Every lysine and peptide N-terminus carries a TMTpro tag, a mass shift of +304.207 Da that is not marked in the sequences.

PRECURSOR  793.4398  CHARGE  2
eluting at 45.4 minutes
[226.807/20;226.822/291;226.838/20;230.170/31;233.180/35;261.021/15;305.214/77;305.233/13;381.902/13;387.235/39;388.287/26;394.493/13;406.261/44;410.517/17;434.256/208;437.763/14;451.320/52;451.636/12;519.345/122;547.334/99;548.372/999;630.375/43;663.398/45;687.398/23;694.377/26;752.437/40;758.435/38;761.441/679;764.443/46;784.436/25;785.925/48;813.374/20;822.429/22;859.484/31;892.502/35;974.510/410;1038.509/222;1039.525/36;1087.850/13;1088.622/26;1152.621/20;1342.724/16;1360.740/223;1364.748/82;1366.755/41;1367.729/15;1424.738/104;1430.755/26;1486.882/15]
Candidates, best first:
  EIM(ox)GATDPK (99%)
PTMs: oxidation on M3
Elemental formula: C56[13C]14H118N12[15N]4O22S
Precursor mass error: -1.8 ppm
Explained intensity: 73%
Bond coverage: 7 of 8
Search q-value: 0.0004
Taxon: Bdellovibrio bacteriovorus
Stretches of unproven order: G4-A5
Peak labels:
* 305.214 = cleaved tag
* 406.261 = a(1)
* 434.256 = b(1)
* 451.320 = y(1)
* 519.345 = a(2)
* 547.334 = b(2)
* 548.372 = y(2)
* 630.375 = b(3)-CH4SO
* 663.398 = y(3)
* 687.398 = b(4)-CH4SO
* 694.377 = b(3)
* 758.435 = b(5)-CH4SO
* 761.441 = precursor-CH4SO²⁺
* 764.443 = y(4)
* 784.436 = precursor-H2O²⁺
* 822.429 = b(5)
* 859.484 = b(6)-CH4SO
* 892.502 = y(6)
* 974.510 = b(7)-CH4SO
* 1038.509 = b(7)
* 1039.525 = y(7)
* 1088.622 = y(8)-CH4SO
* 1152.621 = y(8)

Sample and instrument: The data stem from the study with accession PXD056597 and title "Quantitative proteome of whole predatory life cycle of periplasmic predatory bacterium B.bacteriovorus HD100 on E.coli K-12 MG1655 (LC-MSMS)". The sample is from Bdellovibrio bacteriovorus HD100. Recorded for this sample: strain: HD100 and K-12 MG1655; material: cell pellet; genotype: wild type; medium: Ca/HEPES buffer. Peptides were produced with trypsin as the protease. The data come from Orbitrap Fusion Lumos.